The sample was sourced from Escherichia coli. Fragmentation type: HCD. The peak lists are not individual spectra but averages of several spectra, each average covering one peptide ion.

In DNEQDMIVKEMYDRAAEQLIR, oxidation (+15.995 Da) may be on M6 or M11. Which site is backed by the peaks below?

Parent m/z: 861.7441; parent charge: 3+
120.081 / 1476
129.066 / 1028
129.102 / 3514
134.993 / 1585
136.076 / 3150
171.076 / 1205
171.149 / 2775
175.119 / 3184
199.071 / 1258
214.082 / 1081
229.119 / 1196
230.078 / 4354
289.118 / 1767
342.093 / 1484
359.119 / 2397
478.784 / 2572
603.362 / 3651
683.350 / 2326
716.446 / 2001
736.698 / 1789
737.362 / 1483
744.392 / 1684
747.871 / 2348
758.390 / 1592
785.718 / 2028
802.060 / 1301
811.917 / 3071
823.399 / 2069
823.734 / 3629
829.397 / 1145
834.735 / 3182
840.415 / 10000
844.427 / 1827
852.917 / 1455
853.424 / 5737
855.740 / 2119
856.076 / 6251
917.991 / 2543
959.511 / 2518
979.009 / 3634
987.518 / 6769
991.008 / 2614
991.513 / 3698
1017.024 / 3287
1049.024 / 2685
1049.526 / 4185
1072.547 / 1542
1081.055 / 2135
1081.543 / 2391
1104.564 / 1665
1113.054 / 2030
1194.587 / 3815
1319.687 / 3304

The observation of y(12) 2+ at 747.871, y(13) 2+ at 811.917 and y(15) 2+ at 917.991 is consistent with M6 and inconsistent with M11. Localized to M6: DNEQDM[+15.9949]IVKEMYDRAAEQLIR.

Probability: 99%
Matched peaks: 136.076 imm. Y | 175.119 y(1) | 230.078 b(2) | 342.093 b(3)-NH3 | 359.119 b(3) | 478.784 y(8) 2+ | 683.350 y(11) 2+ | 747.871 y(12) 2+ | 811.917 y(13) 2+ | 823.399 y(20) 3+ | 823.734 y(20) 3+ 13C | 840.415 parent-CH4SO 3+ | 855.740 parent-H2O 3+ | 856.076 parent-H2O 3+ 13C | 917.991 y(15) 2+ | 959.511 y(16)-CH4SO 2+ | 991.513 y(16) 2+ | 1017.024 y(17)-CH4SO 2+ | 1049.024 y(17) 2+ | 1049.526 y(17) 2+ 13C | 1081.055 y(18)-CH4SO 2+ | 1081.543 y(18)-CH4SO 2+ 13C | 1113.054 y(18) 2+